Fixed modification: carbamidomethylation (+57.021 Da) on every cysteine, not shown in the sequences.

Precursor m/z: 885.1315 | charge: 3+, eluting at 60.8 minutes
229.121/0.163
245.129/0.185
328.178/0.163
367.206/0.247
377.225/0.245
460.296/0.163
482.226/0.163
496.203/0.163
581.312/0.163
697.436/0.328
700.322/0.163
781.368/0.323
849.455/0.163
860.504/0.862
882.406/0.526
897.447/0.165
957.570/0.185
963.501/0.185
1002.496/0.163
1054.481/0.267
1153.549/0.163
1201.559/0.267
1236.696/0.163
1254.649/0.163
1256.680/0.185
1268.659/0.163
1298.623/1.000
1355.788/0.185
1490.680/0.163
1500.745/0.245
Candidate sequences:
1) KVDIAGIYPPVTTPFTATAEVDYGK, 0.90
Modified residues: none; Chemical formula: C123H189N27O38; Theoretical neutral mass: 2652.3687 Da; Bond coverage: 8 of 24; From protein: 4-hydroxy-2-oxoglutarate aldolase, mitochondrial (Hoga1, Q9DCU9); Position in protein: 26-50; Organism: Mus musculus; Precursor neutral mass: 2652.373 Da
Peak annotations:
229.121/0.163 n/a
245.129/0.185 int. PF
328.178/0.163 n/a
367.206/0.247 n/a
377.225/0.245 n/a
460.296/0.163 n/a
482.226/0.163 y4
496.203/0.163 n/a
581.312/0.163 n/a
697.436/0.328 b7
700.322/0.163 n/a
781.368/0.323 y7
849.455/0.163 n/a
860.504/0.862 b8
882.406/0.526 y8
897.447/0.165 y17²⁺
957.570/0.185 n/a
963.501/0.185 n/a
1002.496/0.163 n/a
1054.481/0.267 n/a
1153.549/0.163 n/a
1201.559/0.267 y11
1236.696/0.163 b12-H2O
1254.649/0.163 y24-NH3²⁺
1256.680/0.185 n/a
1268.659/0.163 n/a
1298.623/1.000 y12
1355.788/0.185 n/a
1490.680/0.163 n/a
1500.745/0.245 y14

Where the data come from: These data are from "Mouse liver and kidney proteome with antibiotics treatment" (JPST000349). In terms of species, the sample is from Mus musculus. Protein cleavage by trypsin. Measurements were performed with TripleTOF 5600 as the instrument.